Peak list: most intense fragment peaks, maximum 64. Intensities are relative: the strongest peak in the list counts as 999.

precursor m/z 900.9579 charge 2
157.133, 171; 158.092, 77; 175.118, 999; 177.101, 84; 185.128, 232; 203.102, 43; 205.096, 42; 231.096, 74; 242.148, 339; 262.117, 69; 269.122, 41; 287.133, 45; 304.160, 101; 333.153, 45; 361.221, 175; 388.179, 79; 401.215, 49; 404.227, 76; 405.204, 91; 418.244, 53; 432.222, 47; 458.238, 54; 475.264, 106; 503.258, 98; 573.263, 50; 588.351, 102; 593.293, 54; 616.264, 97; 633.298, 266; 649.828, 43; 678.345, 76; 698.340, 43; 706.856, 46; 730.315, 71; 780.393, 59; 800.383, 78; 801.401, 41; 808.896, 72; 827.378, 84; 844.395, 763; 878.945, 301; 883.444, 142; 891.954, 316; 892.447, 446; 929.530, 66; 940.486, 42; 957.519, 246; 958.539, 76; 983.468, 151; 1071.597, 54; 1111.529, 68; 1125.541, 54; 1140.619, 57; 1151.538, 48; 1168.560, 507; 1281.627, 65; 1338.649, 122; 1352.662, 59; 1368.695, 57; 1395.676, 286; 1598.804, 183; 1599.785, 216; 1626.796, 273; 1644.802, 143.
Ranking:
* LAGFGGLGQRPNPMTER [99%]
Monoisotopic mass: 1799.9101 Da
Mass error: -4.9 ppm
Matched intensity: 77%
Backbone bonds with an ion: 11 of 16
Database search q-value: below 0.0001
Protein: Uncharacterized protein (NITMOv2_1768, A0A0K2GB67)
Precursor neutral mass: 1799.901 Da
Order not shown by the fragments: L1-A2, G8-R10, P11-N12, P13-M14
Ions assigned:
157.133, 171 a2+; 158.092, 77 y1-NH3+; 175.118, 999 y1+; 177.101, 84 int(GF-CO); 185.128, 232 b2+; 203.102, 43 int(TE-CO); 205.096, 42 int(GF); 231.096, 74 int(TE); 242.148, 339 b3+; 262.117, 69 int(GFG); 269.122, 41 ?; 287.133, 45 y2-NH3+; 304.160, 101 y2+; 333.153, 45 int(AGFG); 361.221, 175 ?; 388.179, 79 y3-NH3+; 401.215, 49 ?; 404.227, 76 ?; 405.204, 91 y3+; 418.244, 53 ?; 432.222, 47 ?; 458.238, 54 ?; 475.264, 106 a6+; 503.258, 98 b6+; 573.263, 50 ?; 588.351, 102 ?; 593.293, 54 y10++; 616.264, 97 ?; 633.298, 266 y5+; 649.828, 43 y11++; 678.345, 76 y12++; 698.340, 43 y13-NH3++; 706.856, 46 y13++; 730.315, 71 y6-NH3+; 780.393, 59 y14++; 800.383, 78 y15-NH3++; 801.401, 41 ?; 808.896, 72 y15++; 827.378, 84 ?; 844.395, 763 y7+; 878.945, 301 ?; 883.444, 142 ?; 891.954, 316 parent-H2O++; 892.447, 446 parent-NH3++; 929.530, 66 a10+; 940.486, 42 b10-NH3+; 957.519, 246 b10+; 958.539, 76 ?; 983.468, 151 y8-NH3+; 1071.597, 54 ?; 1111.529, 68 y9-NH3+; 1125.541, 54 ?; 1140.619, 57 ?; 1151.538, 48 ?; 1168.560, 507 y10-NH3+; 1281.627, 65 y11-NH3+; 1338.649, 122 y12-NH3+; 1352.662, 59 ?; 1368.695, 57 ?; 1395.676, 286 y13-NH3+; 1598.804, 183 a16+; 1599.785, 216 ?; 1626.796, 273 b16+; 1644.802, 143 ?.

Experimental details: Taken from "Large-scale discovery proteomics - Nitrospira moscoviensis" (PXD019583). This one is from Nitrospira moscoviensis. Conditions of this sample: run type: fraction series; strain: M-1; genome: NZ_CP011801.1; material: cells; medium: NOB mineral salts medium with nitrite; setting: membrane bioreactor, steady state; extract: soluble protein fraction, high pH reversed-phase fractionated; fraction: high pH fraction 6. Digestion enzyme: trypsin. The instrument used was Q Exactive.